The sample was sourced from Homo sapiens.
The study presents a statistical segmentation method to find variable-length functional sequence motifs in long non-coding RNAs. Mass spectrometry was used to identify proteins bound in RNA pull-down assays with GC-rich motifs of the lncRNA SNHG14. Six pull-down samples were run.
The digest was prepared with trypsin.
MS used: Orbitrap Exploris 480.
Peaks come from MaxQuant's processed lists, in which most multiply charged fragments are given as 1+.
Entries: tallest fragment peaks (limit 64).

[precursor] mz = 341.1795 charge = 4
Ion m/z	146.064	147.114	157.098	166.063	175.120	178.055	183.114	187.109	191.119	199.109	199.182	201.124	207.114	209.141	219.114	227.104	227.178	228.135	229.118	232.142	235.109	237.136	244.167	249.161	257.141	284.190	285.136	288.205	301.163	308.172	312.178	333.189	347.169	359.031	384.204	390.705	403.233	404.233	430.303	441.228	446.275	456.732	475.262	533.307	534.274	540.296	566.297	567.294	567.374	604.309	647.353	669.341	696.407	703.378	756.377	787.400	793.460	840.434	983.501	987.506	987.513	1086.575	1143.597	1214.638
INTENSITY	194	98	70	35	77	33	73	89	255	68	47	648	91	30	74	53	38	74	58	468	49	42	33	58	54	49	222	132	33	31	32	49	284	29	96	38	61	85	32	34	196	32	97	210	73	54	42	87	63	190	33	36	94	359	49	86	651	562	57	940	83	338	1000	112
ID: FAGVFHVEKN(+0.98)GR [high]
Modified residues: deamidation on N10
Calculated monoisotopic mass: 1360.6888 Da
Error: +0.1 ppm
Cleavages seen: 11 of 11
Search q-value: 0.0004
Measured neutral mass: 1360.689 Da
Order taken from the database: none
Fragment ions:
ion	m/z
int. GV	157.098
y(1)	175.120
a(2)	191.119
int. VE-CO	201.124
int. HV-CO	209.141
b(2)	219.114
int. AGV	228.135
int. VE	229.118
y(2)	232.142
int. HV	237.136
int. FH-CO	257.141
int. FH	285.136
y(3)	347.169
int. VFH	384.204
int. GVFH	441.228
y(4)	475.262
y(5)	604.309
y(6)	703.378
y(7)	840.434
y(8)	987.506
y(9)	1086.575
y(10)	1143.597
y(11)	1214.638